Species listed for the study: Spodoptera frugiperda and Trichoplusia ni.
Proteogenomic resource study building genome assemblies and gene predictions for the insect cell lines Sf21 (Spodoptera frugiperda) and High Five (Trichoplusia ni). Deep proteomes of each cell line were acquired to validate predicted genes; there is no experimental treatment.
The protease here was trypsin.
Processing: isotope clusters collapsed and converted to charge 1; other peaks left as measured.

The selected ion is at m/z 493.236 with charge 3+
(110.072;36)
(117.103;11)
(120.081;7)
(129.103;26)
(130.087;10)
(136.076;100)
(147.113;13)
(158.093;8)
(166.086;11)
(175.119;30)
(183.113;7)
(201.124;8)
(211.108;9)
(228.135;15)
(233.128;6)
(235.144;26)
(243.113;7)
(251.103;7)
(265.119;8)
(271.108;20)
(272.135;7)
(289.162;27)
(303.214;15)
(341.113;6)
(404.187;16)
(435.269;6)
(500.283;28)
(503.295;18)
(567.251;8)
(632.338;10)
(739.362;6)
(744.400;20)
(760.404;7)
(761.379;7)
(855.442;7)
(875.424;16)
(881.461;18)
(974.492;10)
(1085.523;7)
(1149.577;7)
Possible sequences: {"NPYEVNEEAEKR": "near certain"}
Molecular formula: C62H96N18O24; Intensity explained: 36%; Backbone bonds with an ion: 7 of 11; Stretches of unproven order: N1-E4, A9-E10
Identified fragments: 175.119 [y1], 303.214 [y2], 503.295 [y4], 632.338 [y5], 761.379 [y6], 875.424 [y7], 974.492 [y8], 158.093 [y1-NH3], 1085.523 [y9-H2O], 136.076 [Y immonium]